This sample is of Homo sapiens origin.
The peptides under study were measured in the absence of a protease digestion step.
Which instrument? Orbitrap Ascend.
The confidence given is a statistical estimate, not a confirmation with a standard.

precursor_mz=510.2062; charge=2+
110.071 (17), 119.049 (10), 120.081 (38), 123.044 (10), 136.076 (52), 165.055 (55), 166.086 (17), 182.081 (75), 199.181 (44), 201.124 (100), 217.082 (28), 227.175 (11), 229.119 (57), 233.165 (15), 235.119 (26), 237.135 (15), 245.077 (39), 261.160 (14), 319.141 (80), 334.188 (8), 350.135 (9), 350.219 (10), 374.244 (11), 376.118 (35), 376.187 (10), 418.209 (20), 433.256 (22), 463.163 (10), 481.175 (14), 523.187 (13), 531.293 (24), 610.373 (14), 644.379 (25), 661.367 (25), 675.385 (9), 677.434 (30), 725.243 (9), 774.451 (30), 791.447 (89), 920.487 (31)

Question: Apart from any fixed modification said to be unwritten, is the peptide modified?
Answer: No modifications to list.

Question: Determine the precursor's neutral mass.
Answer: It is 1018.398 Da, since (m/z − 1.00728) × 2 gives that value.

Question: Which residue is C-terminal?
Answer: Residue: tyrosine (Y).

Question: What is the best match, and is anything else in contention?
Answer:
- DEMFSDIY | secure, 99%

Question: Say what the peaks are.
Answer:
Imm-F: 120.081
Imm-Y: 136.076
y1: 182.081
a2: 217.082
b2: 245.077
FSD internal: 350.135
b3: 376.118
MFSD internal: 481.175
b4: 523.187
b6: 725.243
Apparently also in the isolation window: VEFLIVHY (2+), giving b2 229.119, y2 319.141, b3 376.187, y3 418.209, y4 531.293, y5 644.379, y6 791.447, y7 920.487